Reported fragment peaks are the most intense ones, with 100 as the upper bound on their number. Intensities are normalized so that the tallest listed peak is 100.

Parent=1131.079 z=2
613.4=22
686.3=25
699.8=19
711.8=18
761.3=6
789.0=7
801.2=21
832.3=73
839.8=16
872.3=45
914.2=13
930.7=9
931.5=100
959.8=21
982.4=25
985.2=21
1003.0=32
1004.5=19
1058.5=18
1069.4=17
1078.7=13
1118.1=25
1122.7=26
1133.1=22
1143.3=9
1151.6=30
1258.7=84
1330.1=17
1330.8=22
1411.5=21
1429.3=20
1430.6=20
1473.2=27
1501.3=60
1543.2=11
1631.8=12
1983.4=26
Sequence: SGETEDVTIADLVVAMNAGQIK [0.90]
Formula: C95H161N25O36S
Matched intensity: 40%
Bonds covered: 6 of 21
Protein: Enolase (eno, A0A4P9C965)
Location: 369-390
Protein's organism: Eubacterium maltosivorans
Residues the ladder does not order: S1-A10, L12-V13, N17-K22
Annotated peaks: y7 = 761.3, b8-H2O = 801.2, y8 = 832.3, b9-H2O = 914.2, y9 = 931.5, b10 = 1003.0, y21-H2O++ = 1078.7, y11 = 1143.3, y12 = 1258.7, b14-H2O = 1411.5, b16 = 1631.8

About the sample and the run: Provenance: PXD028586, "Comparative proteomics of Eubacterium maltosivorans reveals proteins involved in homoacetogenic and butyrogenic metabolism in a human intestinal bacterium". Sample species: Eubacterium maltosivorans. Sample details: material: cells; time: late exponential phase. The protein sample was treated with trypsin for digestion. Precursors were fragmented using CID; instrument: LTQ Orbitrap. Low-resolution MS/MS; allow 0.5 m/z on fragment masses.